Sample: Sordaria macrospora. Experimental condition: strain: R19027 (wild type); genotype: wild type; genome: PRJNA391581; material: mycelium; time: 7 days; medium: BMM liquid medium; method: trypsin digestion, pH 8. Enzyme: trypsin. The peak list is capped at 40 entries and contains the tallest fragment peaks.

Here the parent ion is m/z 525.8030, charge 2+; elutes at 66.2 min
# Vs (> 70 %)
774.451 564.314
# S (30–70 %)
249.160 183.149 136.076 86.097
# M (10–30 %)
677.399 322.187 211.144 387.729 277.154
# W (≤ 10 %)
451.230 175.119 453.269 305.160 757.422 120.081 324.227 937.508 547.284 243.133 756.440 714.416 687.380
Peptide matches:
1. IYPILEFR [secure]
PTMs: none; Molecular formula: C52H79N11O12; Error: +0.5 ppm; Bond coverage: 7 of 7; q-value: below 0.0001; Protein match: Uncharacterized protein (SMACR_07220, A0A8S8ZTA7); Taxon: Sordaria macrospora
Peak assignments: 86.10 [Imm-L/I], 120.08 [Imm-F], 136.08 [Imm-Y], 175.12 [y(1)], 183.15 [int. PI-CO], 211.14 [int. PI], 243.13 [int. LE], 249.16 [a(2)], 277.15 [b(2)], 305.16 [y(2)-NH3], 322.19 [y(2)], 324.23 [int. PIL], 387.73 [y(6)^2+], 451.23 [y(3)], 453.27 [int. PILE], 547.28 [y(4)-NH3], 564.31 [y(4)], 677.40 [y(5)], 756.44 [y(6)-H2O], 757.42 [y(6)-NH3], 774.45 [y(6)], 937.51 [y(7)]